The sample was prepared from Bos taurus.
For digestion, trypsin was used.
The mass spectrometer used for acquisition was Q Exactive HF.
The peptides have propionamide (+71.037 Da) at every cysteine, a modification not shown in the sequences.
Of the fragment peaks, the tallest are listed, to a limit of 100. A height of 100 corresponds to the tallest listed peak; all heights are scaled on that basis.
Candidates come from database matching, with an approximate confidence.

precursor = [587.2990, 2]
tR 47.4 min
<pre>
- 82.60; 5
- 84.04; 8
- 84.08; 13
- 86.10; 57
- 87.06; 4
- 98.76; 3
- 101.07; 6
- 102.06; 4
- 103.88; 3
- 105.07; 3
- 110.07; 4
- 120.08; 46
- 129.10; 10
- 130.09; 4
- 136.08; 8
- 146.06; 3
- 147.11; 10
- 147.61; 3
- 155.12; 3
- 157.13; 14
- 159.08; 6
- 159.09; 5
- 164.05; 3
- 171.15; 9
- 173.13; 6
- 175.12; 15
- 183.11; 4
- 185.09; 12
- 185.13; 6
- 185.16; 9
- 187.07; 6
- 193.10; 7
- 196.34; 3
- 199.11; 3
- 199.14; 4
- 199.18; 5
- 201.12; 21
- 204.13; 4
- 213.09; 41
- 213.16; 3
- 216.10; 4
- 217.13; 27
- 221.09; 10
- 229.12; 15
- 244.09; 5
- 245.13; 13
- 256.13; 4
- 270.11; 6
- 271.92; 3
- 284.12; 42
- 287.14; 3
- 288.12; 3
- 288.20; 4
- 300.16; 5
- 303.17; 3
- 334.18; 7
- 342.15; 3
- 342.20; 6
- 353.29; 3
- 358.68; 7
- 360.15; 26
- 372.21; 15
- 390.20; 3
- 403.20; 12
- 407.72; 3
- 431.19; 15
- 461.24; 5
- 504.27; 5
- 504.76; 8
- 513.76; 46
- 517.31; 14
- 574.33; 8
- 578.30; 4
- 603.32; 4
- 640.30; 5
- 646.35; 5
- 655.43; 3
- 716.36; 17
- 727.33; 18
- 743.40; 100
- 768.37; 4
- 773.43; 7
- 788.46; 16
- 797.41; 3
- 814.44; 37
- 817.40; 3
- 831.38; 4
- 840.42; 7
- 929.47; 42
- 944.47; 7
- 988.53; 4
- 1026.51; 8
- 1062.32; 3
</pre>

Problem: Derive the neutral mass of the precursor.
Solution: 1172.583 Da, obtained as 2 × (m/z − 1.00728).

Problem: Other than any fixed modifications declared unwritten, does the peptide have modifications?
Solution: The answer is no.

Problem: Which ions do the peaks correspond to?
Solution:
  84.04 E-H2O immonium
  86.10 L/I immonium
  101.07 Q immonium
  102.06 E immonium
  120.08 F immonium
  159.08 int DA-CO
  175.12 y(1)
  185.09 int PD-CO
  187.07 int DA
  213.09 int PD
  217.13 a(2)
  245.13 b(2)
  284.12 int PDA
  303.17 y(2)
  342.15 b(3)-H2O
  360.15 b(3)
  372.21 y(6)(2+)
  403.20 a(4)
  407.72 y(7)(2+)
  431.19 b(4)
  504.76 y(9)-H2O(2+)
  513.76 y(9)(2+)
  517.31 y(4)
  578.30 precursor-H2O(2+)
  646.35 y(5)
  743.40 y(6)
  797.41 y(7)-NH3
  814.44 y(7)
  929.47 y(8)
  1026.51 y(9)

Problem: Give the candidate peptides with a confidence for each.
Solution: FPDAPETLQR, probability 0.99
Probably co-isolated: IDIDPDETVR, 2+, precursor 586.79. Ions: b(2) 229.12, b(3) 342.20, y(4) 504.27, y(6) 716.36, y(7) 831.38, y(8) 944.47